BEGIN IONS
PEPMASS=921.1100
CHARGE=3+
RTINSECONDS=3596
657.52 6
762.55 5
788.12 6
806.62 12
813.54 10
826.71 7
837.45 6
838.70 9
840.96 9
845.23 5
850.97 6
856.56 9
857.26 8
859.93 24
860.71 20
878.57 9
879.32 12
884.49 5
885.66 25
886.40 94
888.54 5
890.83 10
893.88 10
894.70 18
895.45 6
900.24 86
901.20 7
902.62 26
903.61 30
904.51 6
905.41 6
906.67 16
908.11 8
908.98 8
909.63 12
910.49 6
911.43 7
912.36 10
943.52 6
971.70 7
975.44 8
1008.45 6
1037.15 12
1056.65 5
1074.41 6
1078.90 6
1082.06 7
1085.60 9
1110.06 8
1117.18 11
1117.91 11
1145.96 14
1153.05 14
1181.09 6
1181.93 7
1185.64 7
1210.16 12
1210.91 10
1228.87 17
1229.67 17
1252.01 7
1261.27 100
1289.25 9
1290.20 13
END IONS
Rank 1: AITDAAM(ox)M(cam)AEELKKEQDTSAHLER
Reliability: 10%
Lower-ranked matches: AITDAAM(ox)MAEELK(cam)KEQDTSAHLER 10%; AITDAAM(ox)MAEELKK(cam)EQDTSAHLER 5%
Localization is not certain.
Precursor neutral mass: 2760.308 Da
Explained peaks under the best match:
813.54: y(7)
859.93: y(22)^3+
878.57: b(8)
911.43: y(8)-NH3
975.44: b(17)^2+
1056.65: y(9)
1110.06: y(18)^2+
1145.96: y(19)^2+
1181.09: y(20)^2+
1185.64: y(10)
1229.67: b(22)^2+ or y(21)-H2O^2+
1289.25: y(22)^2+

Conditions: Organism(s): Mus musculus. Sample details: strain: C57BL/6J; material: soleus muscle; treatment: hindlimb unloading. Proteolysis was carried out with trypsin. Acquisition was done on LTQ Orbitrap Elite. Expect fragment mass errors of up to 0.5 m/z.